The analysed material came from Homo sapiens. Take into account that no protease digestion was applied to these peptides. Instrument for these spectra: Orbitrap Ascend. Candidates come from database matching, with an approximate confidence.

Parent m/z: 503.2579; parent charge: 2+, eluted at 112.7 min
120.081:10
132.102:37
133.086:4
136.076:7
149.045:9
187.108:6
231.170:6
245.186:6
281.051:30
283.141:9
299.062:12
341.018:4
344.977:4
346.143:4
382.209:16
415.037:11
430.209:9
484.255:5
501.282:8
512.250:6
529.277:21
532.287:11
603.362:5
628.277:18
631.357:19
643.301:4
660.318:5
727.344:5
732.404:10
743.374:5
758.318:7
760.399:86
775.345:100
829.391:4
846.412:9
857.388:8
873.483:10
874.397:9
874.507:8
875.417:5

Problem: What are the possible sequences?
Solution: FPANVMDVI
Chance of being right: 99%

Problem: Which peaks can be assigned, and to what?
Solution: 775.345 b7, 132.102 y1, 529.277 b5, 628.277 internal PANVMD, 382.209 internal PANV, 120.081 immonium F, 283.141 internal PAN, 430.209 b4, 857.388 b8-NH3, 501.282 a5, 758.318 b7-NH3, 512.250 b5-NH3, 231.170 y2, 660.318 b6, 743.374 y7-H2O, 346.143 internal VMD

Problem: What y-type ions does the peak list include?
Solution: y1 and y2.

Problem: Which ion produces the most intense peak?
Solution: The ion b7 gives the peak at m/z 775.345; it corresponds to the first 7 residues (FPANVMD), charge 1+.